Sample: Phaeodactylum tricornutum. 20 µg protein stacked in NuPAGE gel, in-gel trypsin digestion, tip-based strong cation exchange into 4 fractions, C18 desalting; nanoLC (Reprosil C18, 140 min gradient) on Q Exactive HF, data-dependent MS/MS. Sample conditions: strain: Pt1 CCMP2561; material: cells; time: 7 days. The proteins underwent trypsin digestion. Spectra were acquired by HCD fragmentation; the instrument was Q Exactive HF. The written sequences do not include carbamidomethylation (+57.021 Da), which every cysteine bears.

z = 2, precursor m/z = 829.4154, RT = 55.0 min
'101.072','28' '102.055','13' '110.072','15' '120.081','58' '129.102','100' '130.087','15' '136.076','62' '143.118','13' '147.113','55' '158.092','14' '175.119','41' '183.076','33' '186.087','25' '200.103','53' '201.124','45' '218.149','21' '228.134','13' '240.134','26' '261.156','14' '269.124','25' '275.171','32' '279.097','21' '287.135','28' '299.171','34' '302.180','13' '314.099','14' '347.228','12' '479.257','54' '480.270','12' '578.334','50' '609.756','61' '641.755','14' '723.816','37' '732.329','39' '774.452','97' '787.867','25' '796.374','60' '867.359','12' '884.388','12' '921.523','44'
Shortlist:
  YDSDQKFPVVGFGAK	confident, 99%
Modifications: none
Chemical formula: C77H112N18O23
Monoisotopic mass: 1656.8148 Da
Precursor error: +0.9 ppm
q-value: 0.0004
Precursor neutral mass: 1656.816 Da
Residues whose order the peaks leave open: Y1-D2, S3-K6, P8-V9, G11-F12
Labelled peaks:
'101.072','28'(imm Q) '102.055','13'(unassigned) '110.072','15'(unassigned) '120.081','58'(imm F) '129.102','100'(y1-H2O) '130.087','15'(y1-NH3) '136.076','62'(imm Y) '143.118','13'(unassigned) '147.113','55'(y1) '158.092','14'(unassigned) '175.119','41'(unassigned) '183.076','33'(unassigned) '186.087','25'(unassigned) '200.103','53'(unassigned) '201.124','45'(y2-NH3) '218.149','21'(y2) '228.134','13'(unassigned) '240.134','26'(unassigned) '261.156','14'(unassigned) '269.124','25'(unassigned) '275.171','32'(y3) '279.097','21'(b2) '287.135','28'(unassigned) '299.171','34'(unassigned) '302.180','13'(unassigned) '314.099','14'(unassigned) '347.228','12'(unassigned) '479.257','54'(y5) '480.270','12'(unassigned) '578.334','50'(y6) '609.756','61'(unassigned) '641.755','14'(unassigned) '723.816','37'(unassigned) '732.329','39'(unassigned) '774.452','97'(y8) '787.867','25'(unassigned) '796.374','60'(unassigned) '867.359','12'(b7-NH3) '884.388','12'(b7) '921.523','44'(y9)